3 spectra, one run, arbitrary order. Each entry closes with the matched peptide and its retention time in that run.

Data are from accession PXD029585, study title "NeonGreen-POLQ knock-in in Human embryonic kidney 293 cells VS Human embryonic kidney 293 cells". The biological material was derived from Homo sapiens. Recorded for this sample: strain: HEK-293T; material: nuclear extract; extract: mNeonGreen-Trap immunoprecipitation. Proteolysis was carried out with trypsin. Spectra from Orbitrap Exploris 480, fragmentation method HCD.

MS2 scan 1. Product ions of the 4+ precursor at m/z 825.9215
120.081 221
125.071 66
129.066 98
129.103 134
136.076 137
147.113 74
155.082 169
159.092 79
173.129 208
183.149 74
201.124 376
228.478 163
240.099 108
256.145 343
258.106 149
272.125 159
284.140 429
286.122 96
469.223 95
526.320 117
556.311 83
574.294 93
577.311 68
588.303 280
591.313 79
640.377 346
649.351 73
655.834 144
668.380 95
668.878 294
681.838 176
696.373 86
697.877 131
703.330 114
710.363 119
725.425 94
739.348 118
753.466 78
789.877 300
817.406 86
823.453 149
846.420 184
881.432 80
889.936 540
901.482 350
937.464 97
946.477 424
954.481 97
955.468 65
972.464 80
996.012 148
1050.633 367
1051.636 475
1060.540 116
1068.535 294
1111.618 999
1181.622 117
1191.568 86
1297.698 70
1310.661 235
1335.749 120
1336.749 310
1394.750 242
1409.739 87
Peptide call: LSAMHGLIMGGLEVISITDNTPIPHN[+0.9840]GCRPR
Posterior probability: 98%
Marked peaks: 173.129: a2+, 201.124: b2+, 469.223: y8++, 574.294: y10++, 588.303: y5+, 591.313: b12++, 655.834: b13++, 681.838: y12++, 703.330: y6+, 710.363: b7+, 739.348: y13++, 789.877: y14++, 823.453: b8+, 846.420: y15++, 889.936: y16++, 937.464: y17-H2O++, 946.477: y17++, 954.481: b9+, 996.012: y18++, 1060.540: y19++, 1068.535: b11+, 1181.622: b12+, 1310.661: b13+, 1409.739: b14+
Retention time: 82.1 min

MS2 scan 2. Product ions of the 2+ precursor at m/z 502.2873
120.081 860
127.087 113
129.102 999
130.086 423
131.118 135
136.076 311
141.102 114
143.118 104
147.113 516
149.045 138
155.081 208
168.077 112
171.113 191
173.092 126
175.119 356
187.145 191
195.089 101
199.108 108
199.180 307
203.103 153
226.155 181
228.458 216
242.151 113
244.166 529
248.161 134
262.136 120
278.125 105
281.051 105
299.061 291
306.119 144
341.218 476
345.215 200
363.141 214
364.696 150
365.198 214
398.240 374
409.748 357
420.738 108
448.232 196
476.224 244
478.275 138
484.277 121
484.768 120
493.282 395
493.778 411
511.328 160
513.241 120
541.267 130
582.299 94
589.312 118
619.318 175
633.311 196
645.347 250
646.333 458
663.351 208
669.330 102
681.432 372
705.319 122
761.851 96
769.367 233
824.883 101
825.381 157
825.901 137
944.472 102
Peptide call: QGHGLLGPPK
Posterior probability: 99%
Marked peaks: 129.102: y1-H2O+, 130.086: y1-NH3+, 147.113: y1+, 168.077: b2-H2O+, 226.155: y2-H2O+, 244.166: y2+, 306.119: b3-NH3+, 341.218: y3+, 363.141: b4-NH3+, 398.240: y4+, 409.748: y8++, 476.224: b5-NH3+, 493.282: precursor-H2O++, 493.778: precursor-NH3++, 511.328: y5+, 589.312: b6-NH3+, 645.347: b7-H2O+, 646.333: b7-NH3+, 663.351: b7+, 681.432: y7+
Retention time: 34.4 min

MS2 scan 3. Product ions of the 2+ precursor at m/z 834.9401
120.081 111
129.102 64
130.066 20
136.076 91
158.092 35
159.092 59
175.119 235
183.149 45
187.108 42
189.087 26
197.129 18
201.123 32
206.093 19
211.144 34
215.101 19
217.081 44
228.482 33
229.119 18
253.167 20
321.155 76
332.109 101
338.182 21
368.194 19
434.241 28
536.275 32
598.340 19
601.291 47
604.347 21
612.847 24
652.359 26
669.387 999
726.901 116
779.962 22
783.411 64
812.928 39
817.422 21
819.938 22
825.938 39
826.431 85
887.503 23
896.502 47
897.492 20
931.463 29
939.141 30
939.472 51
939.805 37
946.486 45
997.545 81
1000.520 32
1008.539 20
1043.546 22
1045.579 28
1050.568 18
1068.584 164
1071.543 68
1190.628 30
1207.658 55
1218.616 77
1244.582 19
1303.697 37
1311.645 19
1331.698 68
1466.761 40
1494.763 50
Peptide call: SEDLRATLNAFLYR
Posterior probability: 99%
Marked peaks: 120.081: imm. F, 136.076: imm. Y, 158.092: y1-NH3+, 175.119: y1+, 189.087: a2+, 201.123: internal-DL-CO, 217.081: b2+, 229.119: internal-DL, 321.155: y2-NH3+, 332.109: b3+, 338.182: y2+, 434.241: y3-NH3+, 536.275: b10++, 598.340: y4+, 601.291: b5+, 612.847: y10++, 669.387: y11++, 726.901: y12++, 783.411: y6+, 825.938: precursor-H2O++, 826.431: precursor-NH3++, 896.502: y7+, 997.545: y8+, 1043.546: a10+, 1050.568: y9-H2O+, 1068.584: y9+, 1071.543: b10+, 1207.658: y10-NH3+, 1218.616: b11+, 1303.697: a12+, 1331.698: b12+, 1466.761: a13+, 1494.763: b13+
Retention time: 82.2 min